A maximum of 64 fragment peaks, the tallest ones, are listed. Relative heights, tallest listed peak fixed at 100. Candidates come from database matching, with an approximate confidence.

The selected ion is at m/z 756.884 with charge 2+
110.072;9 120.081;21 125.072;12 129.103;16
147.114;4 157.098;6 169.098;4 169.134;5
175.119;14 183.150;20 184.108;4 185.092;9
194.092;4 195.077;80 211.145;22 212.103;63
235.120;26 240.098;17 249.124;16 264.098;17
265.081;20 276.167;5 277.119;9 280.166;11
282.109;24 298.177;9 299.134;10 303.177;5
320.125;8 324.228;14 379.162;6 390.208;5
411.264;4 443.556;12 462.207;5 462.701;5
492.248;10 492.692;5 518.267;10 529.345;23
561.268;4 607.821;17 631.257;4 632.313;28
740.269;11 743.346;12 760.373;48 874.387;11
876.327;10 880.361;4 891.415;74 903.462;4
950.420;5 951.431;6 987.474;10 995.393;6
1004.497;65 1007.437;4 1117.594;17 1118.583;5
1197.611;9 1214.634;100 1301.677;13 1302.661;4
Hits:
- NPSPLLMQNQNTR, probability 99%
Modified residues: none; Theoretical neutral mass: 1511.7515 Da; Species: Homo sapiens; Residues the ladder does not order: N1-P2
What each peak is: 157.098: internal PS-CO; 175.119: y1; 183.150: internal PL-CO; 184.108: a2; 185.092: internal PS; 194.092: b2-H2O; 195.077: b2-NH3; 211.145: internal PL; 212.103: b2; 276.167: y2; 280.166: internal SPL-H2O; 282.109: b3-NH3; 298.177: internal SPL; 299.134: b3; 324.228: internal PLL; 379.162: b4-NH3; 390.208: y3; 411.264: internal SPLL; 492.248: b5-NH3; 518.267: y4; 607.821: y10^2+; 632.313: y5; 743.346: y6-NH3; 760.373: y6; 874.387: y7-NH3; 891.415: y7; 987.474: y8-NH3; 1004.497: y8; 1117.594: y9; 1197.611: y10-NH3; 1214.634: y10; 1301.677: y11

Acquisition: The biological source of the sample is Homo sapiens. The digest was prepared with trypsin. Fragmentation was carried out by HCD.